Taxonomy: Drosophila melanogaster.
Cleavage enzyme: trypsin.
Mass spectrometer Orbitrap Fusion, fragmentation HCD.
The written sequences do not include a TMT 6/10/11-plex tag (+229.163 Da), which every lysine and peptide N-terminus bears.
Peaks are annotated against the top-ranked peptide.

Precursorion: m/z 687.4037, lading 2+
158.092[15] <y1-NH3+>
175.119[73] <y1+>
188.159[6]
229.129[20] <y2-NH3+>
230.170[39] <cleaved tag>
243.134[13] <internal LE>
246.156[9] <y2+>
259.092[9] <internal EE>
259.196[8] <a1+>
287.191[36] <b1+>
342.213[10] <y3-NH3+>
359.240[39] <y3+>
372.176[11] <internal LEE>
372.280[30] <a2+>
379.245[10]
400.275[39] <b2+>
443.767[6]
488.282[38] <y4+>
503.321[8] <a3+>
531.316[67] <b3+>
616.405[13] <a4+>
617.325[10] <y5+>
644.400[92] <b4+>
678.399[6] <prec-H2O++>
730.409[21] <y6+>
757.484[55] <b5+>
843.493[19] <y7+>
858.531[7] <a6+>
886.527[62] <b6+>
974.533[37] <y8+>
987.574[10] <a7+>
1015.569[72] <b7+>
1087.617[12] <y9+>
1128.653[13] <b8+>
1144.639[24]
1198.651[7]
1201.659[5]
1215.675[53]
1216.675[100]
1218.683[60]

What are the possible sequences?
- GIMILEELAR, probability 0.99

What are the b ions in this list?
b1, b2, b3, b4, b5, b6, b7 and b8.

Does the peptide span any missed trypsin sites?
The peptide contains none.

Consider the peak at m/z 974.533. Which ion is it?
The annotation at m/z 974.533 is y8+, which stands for the last 8 residues (MILEELAR), charge 1+.

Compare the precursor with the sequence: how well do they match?
The calculated m/z comes out at 687.4048, for an error of -1.6 ppm.